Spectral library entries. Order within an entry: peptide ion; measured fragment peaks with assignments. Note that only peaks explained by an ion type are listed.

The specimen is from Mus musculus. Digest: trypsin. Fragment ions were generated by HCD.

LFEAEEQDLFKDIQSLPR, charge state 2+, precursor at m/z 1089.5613
mz:175.119 ab:27 (y1),
mz:201.087 ab:13 (internal EA),
mz:233.165 ab:55 (a2),
mz:255.144 ab:16 (y2-17),
mz:261.159 ab:55 (b2),
mz:272.171 ab:74 (y2),
mz:277.118 ab:14 (internal FE),
mz:330.130 ab:16 (internal EAE),
mz:348.154 ab:17 (internal FEA),
mz:385.254 ab:16 (y3),
mz:390.202 ab:44 (b3),
mz:461.239 ab:25 (b4),
mz:472.288 ab:36 (y4),
mz:477.201 ab:9 (internal FEAE),
mz:562.288 ab:9 (a5),
mz:572.270 ab:10 (b5-18),
mz:590.282 ab:28 (b5),
mz:600.346 ab:46 (y5),
mz:713.431 ab:80 (y6),
mz:719.323 ab:22 (b6),
mz:785.914 ab:12 (y13-18^2+),
mz:786.417 ab:22 (y13-18^2+ isotope),
mz:794.921 ab:34 (y13^2+),
mz:828.457 ab:86 (y7),
mz:859.442 ab:29 (y14^2+),
mz:894.960 ab:56 (y15^2+),
mz:950.476 ab:14 (y16-18^2+),
mz:956.553 ab:83 (y8),
mz:959.480 ab:58 (y16^2+),
mz:962.406 ab:39 (b8),
mz:1033.019 ab:25 (y17^2+),
mz:1075.495 ab:19 (b9),
mz:1080.554 ab:34 (precursor-18^2+),
mz:1103.619 ab:100 (y9),
mz:1216.706 ab:70 (y10),
mz:1222.564 ab:11 (b10),
mz:1331.734 ab:82 (y11),
mz:1442.777 ab:17 (y12-17),
mz:1459.792 ab:52 (y12),
mz:1465.686 ab:30 (b12),
mz:1578.767 ab:12 (b13),
mz:1588.834 ab:48 (y13),
mz:1717.874 ab:33 (y14),
mz:1788.916 ab:21 (y15),
mz:1906.927 ab:10 (b16)
Assignment confidence: 99%